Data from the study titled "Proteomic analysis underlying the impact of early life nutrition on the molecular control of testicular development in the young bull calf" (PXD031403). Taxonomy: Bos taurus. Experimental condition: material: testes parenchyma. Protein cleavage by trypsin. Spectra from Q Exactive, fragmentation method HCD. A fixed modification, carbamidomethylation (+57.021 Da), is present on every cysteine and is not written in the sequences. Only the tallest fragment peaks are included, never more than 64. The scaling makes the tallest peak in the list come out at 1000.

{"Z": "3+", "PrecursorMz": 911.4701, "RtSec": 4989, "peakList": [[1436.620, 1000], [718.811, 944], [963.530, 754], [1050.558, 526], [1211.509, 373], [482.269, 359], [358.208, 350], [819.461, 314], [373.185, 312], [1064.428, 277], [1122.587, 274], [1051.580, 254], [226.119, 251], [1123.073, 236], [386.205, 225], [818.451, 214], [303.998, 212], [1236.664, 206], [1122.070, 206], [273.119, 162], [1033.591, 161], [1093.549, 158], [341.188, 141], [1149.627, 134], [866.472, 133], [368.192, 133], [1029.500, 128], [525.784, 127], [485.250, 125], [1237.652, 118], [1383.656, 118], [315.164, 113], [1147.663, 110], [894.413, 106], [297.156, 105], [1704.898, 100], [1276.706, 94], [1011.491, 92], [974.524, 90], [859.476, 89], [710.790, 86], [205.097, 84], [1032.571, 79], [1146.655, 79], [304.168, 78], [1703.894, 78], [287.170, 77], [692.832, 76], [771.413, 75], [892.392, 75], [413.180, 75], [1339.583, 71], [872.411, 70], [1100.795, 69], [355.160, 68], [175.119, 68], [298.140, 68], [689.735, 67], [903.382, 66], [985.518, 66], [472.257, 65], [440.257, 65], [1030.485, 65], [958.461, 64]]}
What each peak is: 205.097 -> b2; 297.156 -> internal-QAP; 298.140 -> internal-APE; 304.168 -> b3; 341.188 -> y3; 355.160 -> internal-PEAG; 373.185 -> b4-H2O; 440.257 -> y4; 472.257 -> b5-H2O; 482.269 -> y9^2; 525.784 -> y10^2; 866.472 -> y8; 958.461 -> b10; 963.530 -> y9; 1011.491 -> b11-H2O; 1029.500 -> b11; 1050.558 -> y10; 1093.549 -> y22^2; 1122.070 -> y23^2; 1149.627 -> y11; 1236.664 -> y12; 1383.656 -> b15; 1703.894 -> y17; 1704.898 -> y17 M+1
Peptide call: FGVSVGPEGQAPEAGLSVSPPELSVGHK
Conf.: secure, 99%
Close rivals: none
Mods: none
Molecular formula: C121H190N32O40
Intensity explained: 36%
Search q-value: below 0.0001
Organism: Bos taurus
Neutral mass: 2731.388 Da
Residues the ladder does not order: F1-G2, S4-V5, P7-Q10, P12-G15, P21-S24, G26-K28
Likely interfering peptide: ASGGLPQFGDEYDFYR, 2+, precursor 911.41. Ions: 175.119 -> y1; 273.119 -> b4; 386.205 -> b5; 485.250 -> y3; 1064.428 -> y8; 1211.509 -> y9; 1436.620 -> y11